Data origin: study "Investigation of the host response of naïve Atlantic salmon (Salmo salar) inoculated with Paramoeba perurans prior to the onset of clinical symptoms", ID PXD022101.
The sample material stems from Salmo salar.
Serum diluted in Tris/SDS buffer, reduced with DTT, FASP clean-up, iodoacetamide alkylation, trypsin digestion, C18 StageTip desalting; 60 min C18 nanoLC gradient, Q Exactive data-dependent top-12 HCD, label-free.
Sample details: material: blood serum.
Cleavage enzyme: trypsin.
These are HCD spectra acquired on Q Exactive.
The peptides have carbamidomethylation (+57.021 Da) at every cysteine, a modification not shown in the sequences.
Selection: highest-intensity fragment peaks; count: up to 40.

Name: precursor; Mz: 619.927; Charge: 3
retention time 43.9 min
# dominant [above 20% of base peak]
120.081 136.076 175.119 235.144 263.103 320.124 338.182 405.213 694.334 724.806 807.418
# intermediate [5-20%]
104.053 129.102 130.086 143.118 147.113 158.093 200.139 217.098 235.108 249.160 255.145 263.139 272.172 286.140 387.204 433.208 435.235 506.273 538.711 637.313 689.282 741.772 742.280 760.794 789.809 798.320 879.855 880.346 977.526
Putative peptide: VYLMECVNGIGMDYR and a calcium ion in place of two protons (+37.947 Da), position not fixed by the fragments
P(correct): 40%
Lower-ranked matches: none
Measured neutral mass: 1856.759 Da
Identified fragments: 175.119 = y_1; 338.182 = y_2; 741.772 = y_12^2; 798.320 = y_13^2; 879.855 = y_14^2; 263.139 = b_2; 158.093 = y_1-17; 789.809 = y_13-17^2; 235.144 = a_2; 104.053 = M immonium; 136.076 = Y immonium; 742.280 = y_12^2+i